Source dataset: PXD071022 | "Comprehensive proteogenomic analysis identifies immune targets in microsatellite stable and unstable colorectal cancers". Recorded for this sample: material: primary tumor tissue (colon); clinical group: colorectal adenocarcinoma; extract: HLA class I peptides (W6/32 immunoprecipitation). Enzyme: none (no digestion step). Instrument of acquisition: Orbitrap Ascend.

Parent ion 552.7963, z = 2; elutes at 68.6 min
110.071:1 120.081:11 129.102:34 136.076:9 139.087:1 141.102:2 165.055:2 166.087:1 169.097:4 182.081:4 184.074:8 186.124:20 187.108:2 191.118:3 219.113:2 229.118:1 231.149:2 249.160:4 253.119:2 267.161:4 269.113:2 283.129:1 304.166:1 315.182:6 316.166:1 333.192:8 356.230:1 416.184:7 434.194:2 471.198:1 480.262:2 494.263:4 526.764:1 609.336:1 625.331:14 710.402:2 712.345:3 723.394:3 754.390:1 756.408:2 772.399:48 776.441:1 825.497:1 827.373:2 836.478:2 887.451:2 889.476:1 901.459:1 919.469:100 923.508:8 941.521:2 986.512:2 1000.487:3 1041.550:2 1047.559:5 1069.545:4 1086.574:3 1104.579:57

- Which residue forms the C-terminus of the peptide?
  Tyrosine [Y].

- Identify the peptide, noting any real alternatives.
  * GKFFSRLSY: very high

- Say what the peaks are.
  182.081: y1
269.113: y2
625.331: y5
772.399: y6
919.469: y7
1047.559: y8
186.124: b2
333.192: b3
480.262: b4
723.394: b6
836.478: b7
923.508: b8
304.166: y5-H2O++
754.390: y6-H2O
901.459: y7-H2O
169.097: b2-NH3
315.182: b3-H2O
316.166: b3-NH3
1104.579: prec
120.081: imm(F)
136.076: imm(Y)

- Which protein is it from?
  Zinc finger protein 12 (ZNF12, P17014), residues 443 to 451.

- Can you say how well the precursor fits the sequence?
  With a calculated m/z of 552.7955, the error comes to +1.5 ppm.

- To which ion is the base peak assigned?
  The ion observed at m/z 919.469 is y7. It represents the last 7 residues (FFSRLSY), charge 1+.

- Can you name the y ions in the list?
  y1, y2, y5, y6, y7 and y8.